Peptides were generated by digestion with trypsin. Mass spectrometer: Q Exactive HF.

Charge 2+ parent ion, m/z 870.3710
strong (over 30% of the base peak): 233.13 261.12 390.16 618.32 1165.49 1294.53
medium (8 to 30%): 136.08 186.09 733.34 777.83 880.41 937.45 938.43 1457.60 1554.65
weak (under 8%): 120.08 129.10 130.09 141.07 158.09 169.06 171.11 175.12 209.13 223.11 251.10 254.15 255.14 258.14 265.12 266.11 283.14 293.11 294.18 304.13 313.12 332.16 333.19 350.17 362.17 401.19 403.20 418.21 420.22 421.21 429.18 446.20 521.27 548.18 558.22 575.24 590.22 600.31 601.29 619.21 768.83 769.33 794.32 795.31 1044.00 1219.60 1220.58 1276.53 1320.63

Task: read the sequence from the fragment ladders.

The precursor, m/z 870.3710 with charge state 2+, has neutral mass 1738.727 Da.

The y ions, taken from the C-terminus, build up from water plus a proton (19.018):
y1 175.12: +156.10 = R
y3 333.19: +158.07 = a gap that could be A + S, or G + T
y4 420.22: +87.03 = S
y5 521.27: +101.05 = T
y6 618.32: +97.05 = P
y7 733.34: +115.02 = D
y8 880.41: +147.07 = F
y10 1165.49: +285.08 = a gap that could be C(+125.05) + G
y11 1294.53: +129.04 = E
y12 1457.60: +163.07 = Y
y13 1554.65: +97.05 = P
The gap from the last y ion to the whole peptide (MH+) is 185.08, which corresponds to a gap that could be A + N, or G + Q

b series, read from the N-terminus, starting from a proton (1.007):
b2 186.09: +185.08 = a gap that could be A + N, or G + Q
b3 283.14: +97.05 = P
b4 446.20: +163.06 = Y
b5 575.24: +129.04 = E

Combined: {185.08}PYE{285.08}FDPTS{158.07}R. These steps give only the mass of each gap.

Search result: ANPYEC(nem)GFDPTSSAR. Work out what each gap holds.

- AN: calculated 185.080, observed 185.08
- C(nem)G: calculated 285.078, observed 285.08
- SA: calculated 158.069, observed 158.07
Total: 1738.726 Da calculated, 1738.727 Da from the precursor.

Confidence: 0.99
Peak identities: 175.12 = y1; 333.19 = y3; 420.22 = y4; 521.27 = y5; 618.32 = y6; 733.34 = y7; 880.41 = y8; 1165.49 = y10; 1294.53 = y11; 1457.60 = y12; 1554.65 = y13; 777.83 = y13++; 186.09 = b2; 283.14 = b3; 446.20 = b4; 575.24 = b5; 403.20 = y4-NH3; 600.31 = y6-H2O; 601.29 = y6-NH3; 1276.53 = y11-H2O; 768.83 = y13-H2O++; 169.06 = b2-NH3; 266.11 = b3-NH3; 429.18 = b4-NH3; 558.22 = b5-NH3; 158.09 = a2; 255.14 = a3; 418.21 = a4; 233.13 = internal-PY-CO; 261.12 = internal-PY; 265.12 = internal-YE-CO; 293.11 = internal-YE; 390.16 = internal-PYE; 548.18 = internal-C(nem)GFD; 120.08 = Imm-F; 136.08 = Imm-Y; 769.33 = y13-H2O++ 13C